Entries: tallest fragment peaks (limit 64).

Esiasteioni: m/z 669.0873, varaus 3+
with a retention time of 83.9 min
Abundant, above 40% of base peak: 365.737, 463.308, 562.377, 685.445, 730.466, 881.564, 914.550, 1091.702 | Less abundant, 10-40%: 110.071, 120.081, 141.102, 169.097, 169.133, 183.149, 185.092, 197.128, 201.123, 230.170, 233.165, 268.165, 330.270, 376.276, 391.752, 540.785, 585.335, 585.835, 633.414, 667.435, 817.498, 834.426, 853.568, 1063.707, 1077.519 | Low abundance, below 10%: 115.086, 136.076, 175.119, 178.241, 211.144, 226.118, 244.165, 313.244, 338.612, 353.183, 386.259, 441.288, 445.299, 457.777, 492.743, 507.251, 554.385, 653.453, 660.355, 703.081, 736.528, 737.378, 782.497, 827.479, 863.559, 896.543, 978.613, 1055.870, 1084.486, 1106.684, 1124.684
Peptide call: EVVK[TMT6plex]PVPIPSPAVSK[TMT6plex] [confident, 99%]
Mods: a TMT 6/10/11-plex tag on K4 and a TMT 6/10/11-plex tag on K15
Molecular formula: C88[13C]8H163N19[15N]2O24
Calculated monoisotopic mass: 2004.2389 Da
Cleavages seen: 11 of 14
Protein match: PDZ and LIM domain 5 (PDLIM5, A0ABI7XWW3)
Taxon: Felis catus
Measured neutral mass: 2004.240 Da
Explained peaks:
376.276: y1+
463.308: y2+
562.377: y3+
633.414: y4+
730.466: y5+
365.737: y5++
817.498: y6+
914.550: y7+
457.777: y7++
1124.684: y9+
685.445: b4+
782.497: b5+
391.752: b5++
881.564: b6+
441.288: b6++
978.613: b7+
1091.702: b8+
445.299: y2-H2O+
896.543: y7-H2O+
1106.684: y9-H2O+
667.435: b4-H2O+
863.559: b6-H2O+
201.123: a2+
853.568: a6+
1063.707: a8+
141.102: internal PA-CO
169.097: internal PA
169.133: internal PV-CO
183.149: internal PI-CO
185.092: internal PS
197.128: internal PV
211.144: internal PI
268.165: internal PAV
353.183: internal PSPA
554.385: internal VK[TMT6plex]P
653.453: internal VVK[TMT6plex]P
230.170: whole tag

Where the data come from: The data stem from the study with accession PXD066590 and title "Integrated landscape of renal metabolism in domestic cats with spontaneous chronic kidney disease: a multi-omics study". The sample originates from Felis catus. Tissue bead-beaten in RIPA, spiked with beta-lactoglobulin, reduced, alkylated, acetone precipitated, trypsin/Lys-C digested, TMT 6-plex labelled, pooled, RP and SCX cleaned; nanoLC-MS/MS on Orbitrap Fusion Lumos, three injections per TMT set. Experimental condition: material: kidney medulla. Digestion of the proteins employed trypsin. Instrument for these spectra: Orbitrap Fusion Lumos.